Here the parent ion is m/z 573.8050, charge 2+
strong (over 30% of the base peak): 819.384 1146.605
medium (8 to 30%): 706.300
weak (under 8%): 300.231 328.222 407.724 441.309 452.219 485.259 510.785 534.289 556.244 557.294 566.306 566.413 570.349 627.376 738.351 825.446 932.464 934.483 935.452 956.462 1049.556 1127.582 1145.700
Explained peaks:
* 706.300 = y6
* 819.384 = y7
* 932.464 = y8
* 328.222 = b2
* 441.309 = b3
* 570.349 = b4
* 627.376 = b5
* 300.231 = a2
* 1146.605 = parent
Putative peptide: K[hydroxyisobutyryl]LLEGEESR - highly likely
Molecular formula: C48H83N13O19
Mass error: +2.3 ppm
Intensity explained: 83%
Cleavages seen: 5 of 8

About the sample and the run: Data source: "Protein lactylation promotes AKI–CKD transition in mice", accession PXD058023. The sample was prepared from Mus musculus. Conditions of this sample: material: kidney. Digestion was done with trypsin. Mass spectrometer used: timsTOF Pro. Processing: isotope clusters collapsed and converted to charge 1; other peaks left as measured.